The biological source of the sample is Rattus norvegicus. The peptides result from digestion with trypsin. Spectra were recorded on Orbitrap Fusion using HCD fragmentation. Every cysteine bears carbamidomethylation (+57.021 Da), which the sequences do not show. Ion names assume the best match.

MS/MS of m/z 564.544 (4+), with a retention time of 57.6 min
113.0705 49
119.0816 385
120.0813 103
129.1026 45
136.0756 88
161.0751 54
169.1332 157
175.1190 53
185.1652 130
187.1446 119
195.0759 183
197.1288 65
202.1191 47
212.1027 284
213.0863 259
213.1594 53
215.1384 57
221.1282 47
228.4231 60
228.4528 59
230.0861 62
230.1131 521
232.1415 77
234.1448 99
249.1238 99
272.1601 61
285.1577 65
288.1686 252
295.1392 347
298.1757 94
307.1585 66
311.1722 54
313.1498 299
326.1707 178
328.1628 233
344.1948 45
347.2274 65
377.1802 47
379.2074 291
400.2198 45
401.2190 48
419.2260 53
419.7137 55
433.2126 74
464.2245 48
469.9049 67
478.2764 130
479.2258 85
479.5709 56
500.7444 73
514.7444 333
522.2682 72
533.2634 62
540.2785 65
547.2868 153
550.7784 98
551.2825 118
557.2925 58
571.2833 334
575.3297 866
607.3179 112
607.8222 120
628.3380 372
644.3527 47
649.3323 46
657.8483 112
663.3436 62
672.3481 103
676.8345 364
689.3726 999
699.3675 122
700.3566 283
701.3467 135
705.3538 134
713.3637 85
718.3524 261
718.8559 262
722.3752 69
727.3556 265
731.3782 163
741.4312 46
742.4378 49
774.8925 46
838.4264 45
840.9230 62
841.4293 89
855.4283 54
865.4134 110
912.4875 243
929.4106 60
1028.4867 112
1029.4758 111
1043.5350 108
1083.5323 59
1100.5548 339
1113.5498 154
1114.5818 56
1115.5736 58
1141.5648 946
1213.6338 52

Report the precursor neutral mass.
The m/z less the proton mass (1.00728), all multiplied by 4, is 2254.147 Da.

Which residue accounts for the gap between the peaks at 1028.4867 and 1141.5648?
Taking the difference yields 113.0781, in agreement with leucine or isoleucine (L/I), residue mass 113.0841.

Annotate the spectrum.
689.3726 is y6+, 1141.5648 is b9+, 575.3297 is y5+, 676.8345 is b11++, 295.1392 is int PNT-H2O, 571.2833 is b9++, 514.7444 is b8++, 313.1498 is int PNT, 379.2074 is y3+, 212.1027 is int PN, 727.3556 is b12++, 718.8559 is b12-H2O++ isotope, 718.3524 is b12-H2O++, 288.1686 is y5++, 169.1332 is int PV-CO, 478.2764 is y4+, 185.1652 is a2+, 187.1446 is int TI-CO, 1028.4867 is b8+, 865.4134 is b7+, 120.0813 is imm(F), 672.3481 is y6-NH3+, 841.4293 is b14++ isotope, 136.0756 is imm(Y), 232.1415 is y2+, 433.2126 is b7++, 540.2785 is int PNTIN, 197.1288 is int PV, 840.9230 is b14++, 215.1384 is int TI, 311.1722 is int NPV, 213.1594 is b2+, 175.1190 is y1+, 401.2190 is int PVFG, 774.8925 is b13-H2O++, 344.1948 is int PVF

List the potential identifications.
1) VIEDRDHYIPNTINPVFGR, secure
Probable co-eluting peptide: TQFTIGMGNLGSHLSK (3+), giving 230.1131 is b2+, 234.1448 is y2+, 347.2274 is y3+, 377.1802 is b3+, 628.3380 is y6+, 912.4875 is y9+, 1043.5350 is y10+, 1100.5548 is y11+, 1213.6338 is y12+